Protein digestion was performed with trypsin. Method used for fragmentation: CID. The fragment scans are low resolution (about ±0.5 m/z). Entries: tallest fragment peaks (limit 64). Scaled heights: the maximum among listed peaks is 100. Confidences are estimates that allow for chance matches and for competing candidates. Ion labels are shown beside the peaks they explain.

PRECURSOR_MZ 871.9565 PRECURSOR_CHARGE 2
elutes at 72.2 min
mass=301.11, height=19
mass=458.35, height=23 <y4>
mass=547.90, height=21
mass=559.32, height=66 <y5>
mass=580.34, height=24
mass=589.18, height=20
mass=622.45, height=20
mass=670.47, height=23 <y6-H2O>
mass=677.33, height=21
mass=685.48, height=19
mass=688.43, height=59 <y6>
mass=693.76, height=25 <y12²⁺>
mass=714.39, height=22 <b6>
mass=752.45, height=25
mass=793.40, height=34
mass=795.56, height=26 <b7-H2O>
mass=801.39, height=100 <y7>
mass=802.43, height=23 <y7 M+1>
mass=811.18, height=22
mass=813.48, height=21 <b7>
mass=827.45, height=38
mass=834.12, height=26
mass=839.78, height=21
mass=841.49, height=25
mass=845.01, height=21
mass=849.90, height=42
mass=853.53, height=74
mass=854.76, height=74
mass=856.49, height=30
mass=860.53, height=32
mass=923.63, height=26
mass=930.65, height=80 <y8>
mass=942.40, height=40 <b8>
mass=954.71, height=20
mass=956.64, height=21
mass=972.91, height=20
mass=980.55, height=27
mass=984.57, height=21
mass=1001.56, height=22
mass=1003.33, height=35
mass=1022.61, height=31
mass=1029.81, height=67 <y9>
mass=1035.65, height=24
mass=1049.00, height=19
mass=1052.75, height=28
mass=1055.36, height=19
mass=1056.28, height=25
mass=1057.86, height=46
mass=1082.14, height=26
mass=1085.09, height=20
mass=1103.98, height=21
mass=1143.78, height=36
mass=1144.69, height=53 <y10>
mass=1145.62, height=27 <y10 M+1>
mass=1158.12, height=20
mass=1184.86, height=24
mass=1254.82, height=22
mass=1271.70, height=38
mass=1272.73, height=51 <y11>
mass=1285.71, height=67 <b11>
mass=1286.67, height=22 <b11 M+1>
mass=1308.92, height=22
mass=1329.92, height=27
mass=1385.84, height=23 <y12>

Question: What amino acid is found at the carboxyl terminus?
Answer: Lysine, symbol K.

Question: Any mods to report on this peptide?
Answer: No, there is none to report.

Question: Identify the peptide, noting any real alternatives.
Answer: DLELQDVEIETPITK
Match confidence: 0.99
Other possibilities: none in contention

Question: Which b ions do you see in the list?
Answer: b6, b7, b8 and b11.

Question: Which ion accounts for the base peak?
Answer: The m/z 801.39 peak is y7, meaning the last 7 residues (IETPITK), charge 1+.

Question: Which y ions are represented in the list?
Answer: y4, y5, y6, y7, y8, y9, y10, y11 and y12.

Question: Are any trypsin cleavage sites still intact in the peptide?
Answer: No missed cleavages.